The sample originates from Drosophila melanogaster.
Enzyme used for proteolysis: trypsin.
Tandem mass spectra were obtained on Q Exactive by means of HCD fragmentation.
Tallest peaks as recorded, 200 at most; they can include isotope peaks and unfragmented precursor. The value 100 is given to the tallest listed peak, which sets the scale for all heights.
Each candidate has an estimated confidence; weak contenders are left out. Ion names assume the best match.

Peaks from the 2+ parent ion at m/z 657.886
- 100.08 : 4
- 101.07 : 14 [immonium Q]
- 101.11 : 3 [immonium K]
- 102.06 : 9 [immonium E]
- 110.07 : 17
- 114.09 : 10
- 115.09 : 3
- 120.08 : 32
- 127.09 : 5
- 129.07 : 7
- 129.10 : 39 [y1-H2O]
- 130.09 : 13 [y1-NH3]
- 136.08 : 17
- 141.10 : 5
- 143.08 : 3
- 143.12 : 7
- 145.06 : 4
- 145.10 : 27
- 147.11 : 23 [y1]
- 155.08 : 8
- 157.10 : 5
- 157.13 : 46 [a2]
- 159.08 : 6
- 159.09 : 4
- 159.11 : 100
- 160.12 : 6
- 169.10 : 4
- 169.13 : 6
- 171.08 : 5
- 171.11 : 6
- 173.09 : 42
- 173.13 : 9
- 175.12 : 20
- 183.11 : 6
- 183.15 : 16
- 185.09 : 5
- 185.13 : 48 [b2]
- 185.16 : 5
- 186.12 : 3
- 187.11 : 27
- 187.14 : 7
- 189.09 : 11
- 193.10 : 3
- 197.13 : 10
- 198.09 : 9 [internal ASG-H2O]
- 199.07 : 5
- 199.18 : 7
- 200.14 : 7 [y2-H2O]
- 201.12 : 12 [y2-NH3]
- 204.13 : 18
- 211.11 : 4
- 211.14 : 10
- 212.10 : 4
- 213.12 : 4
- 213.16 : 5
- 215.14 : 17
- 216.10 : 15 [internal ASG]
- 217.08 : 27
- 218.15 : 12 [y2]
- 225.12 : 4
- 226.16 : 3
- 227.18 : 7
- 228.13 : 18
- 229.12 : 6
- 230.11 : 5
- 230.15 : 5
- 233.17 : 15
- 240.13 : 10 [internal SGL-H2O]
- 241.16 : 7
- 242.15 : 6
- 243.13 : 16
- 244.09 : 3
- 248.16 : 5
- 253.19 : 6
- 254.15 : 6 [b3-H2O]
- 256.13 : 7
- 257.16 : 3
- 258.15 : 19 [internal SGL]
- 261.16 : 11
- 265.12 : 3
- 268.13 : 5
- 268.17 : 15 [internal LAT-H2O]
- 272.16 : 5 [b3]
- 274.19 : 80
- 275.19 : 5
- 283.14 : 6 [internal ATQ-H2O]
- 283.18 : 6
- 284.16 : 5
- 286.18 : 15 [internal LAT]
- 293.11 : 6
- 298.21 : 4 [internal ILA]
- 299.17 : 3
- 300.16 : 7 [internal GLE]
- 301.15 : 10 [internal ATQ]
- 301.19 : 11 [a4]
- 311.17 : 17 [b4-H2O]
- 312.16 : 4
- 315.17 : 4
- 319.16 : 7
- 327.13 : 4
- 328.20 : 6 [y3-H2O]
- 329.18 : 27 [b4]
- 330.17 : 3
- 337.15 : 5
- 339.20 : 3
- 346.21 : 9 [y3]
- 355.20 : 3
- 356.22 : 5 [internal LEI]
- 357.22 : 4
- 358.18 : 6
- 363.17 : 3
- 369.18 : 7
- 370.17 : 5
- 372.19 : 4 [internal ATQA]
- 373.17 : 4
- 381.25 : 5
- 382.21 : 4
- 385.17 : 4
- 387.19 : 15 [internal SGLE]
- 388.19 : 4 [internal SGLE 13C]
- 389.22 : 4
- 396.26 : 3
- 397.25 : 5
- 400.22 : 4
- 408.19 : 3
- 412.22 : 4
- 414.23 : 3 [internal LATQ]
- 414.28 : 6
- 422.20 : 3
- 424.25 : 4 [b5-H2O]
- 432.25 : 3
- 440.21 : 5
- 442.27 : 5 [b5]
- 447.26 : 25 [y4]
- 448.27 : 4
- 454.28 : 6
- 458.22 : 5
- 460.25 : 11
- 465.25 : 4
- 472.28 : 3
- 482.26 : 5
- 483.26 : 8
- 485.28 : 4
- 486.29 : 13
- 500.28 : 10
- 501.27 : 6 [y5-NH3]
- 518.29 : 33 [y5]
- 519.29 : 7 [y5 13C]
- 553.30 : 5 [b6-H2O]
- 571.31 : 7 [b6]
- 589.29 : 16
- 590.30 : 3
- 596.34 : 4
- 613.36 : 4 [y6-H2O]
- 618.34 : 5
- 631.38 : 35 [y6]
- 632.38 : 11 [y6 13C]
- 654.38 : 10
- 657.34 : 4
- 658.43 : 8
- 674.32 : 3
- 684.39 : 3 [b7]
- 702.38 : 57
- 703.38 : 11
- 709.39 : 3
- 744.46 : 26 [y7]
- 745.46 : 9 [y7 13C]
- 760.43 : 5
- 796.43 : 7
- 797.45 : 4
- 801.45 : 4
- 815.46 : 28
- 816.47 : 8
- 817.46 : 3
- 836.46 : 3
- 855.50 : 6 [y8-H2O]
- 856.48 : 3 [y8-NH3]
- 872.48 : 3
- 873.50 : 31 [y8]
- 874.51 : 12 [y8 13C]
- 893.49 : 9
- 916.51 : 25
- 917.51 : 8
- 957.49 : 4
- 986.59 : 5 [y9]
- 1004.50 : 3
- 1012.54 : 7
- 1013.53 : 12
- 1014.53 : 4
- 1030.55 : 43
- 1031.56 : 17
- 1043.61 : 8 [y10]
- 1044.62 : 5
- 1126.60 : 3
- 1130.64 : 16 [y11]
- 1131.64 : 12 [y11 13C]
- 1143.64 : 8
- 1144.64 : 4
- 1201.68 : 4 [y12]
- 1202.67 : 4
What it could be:
1. LASGLEILATQAK (99%)
Formula: C58H103N15O19; Calculated monoisotopic mass: 1313.7555 Da; Explained intensity: 35%; Bond coverage: 12 of 12; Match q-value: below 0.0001; Protein match: Protein ecdysoneless (ecd, Q9W032); Neutral mass: 1313.757 Da; Order not fixed by the main ion series: none